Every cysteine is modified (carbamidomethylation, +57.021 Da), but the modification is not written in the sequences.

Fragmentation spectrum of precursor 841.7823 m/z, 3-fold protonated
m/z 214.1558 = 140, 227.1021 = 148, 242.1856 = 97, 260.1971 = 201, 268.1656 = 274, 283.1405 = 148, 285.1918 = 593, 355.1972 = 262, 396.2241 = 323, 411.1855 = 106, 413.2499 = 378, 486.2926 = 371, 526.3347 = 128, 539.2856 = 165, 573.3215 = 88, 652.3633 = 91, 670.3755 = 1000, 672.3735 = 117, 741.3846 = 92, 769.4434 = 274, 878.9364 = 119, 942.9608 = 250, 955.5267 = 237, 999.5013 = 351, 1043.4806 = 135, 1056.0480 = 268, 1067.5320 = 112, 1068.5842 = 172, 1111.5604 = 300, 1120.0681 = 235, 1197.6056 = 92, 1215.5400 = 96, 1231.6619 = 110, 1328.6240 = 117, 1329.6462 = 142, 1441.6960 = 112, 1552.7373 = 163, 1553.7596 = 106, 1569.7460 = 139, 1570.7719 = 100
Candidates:
* (carb)-IKQIIEDQSGHYIWVPSPEKL	98%
Monoisotopic mass: 2522.3169 Da
Mass error: +3.2 ppm
Share of listed intensity explained: 75%
Precursor neutral mass: 2522.325 Da
Fragment matches: 227.10 [internal PE]; 242.19 [y2-18]; 260.20 [y2]; 268.17 [b2-17]; 285.19 [b2]; 355.20 [internal PEK]; 396.22 [b3-17]; 411.19 [internal PSPE]; 413.25 [b3]; 486.29 [y4]; 526.33 [b4]; 539.29 [internal PSPEK]; 573.32 [y5]; 652.36 [y6-18]; 670.38 [y6]; 769.44 [y7]; 942.96 [y16^2]; 955.53 [y8]; 999.50 [y17^2]; 1056.05 [y18^2]; 1111.56 [y19-17^2]; 1120.07 [y19^2]; 1231.66 [y10]

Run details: Derived from Homo sapiens. The sample: strain: LoVo. Fragmented by HCD.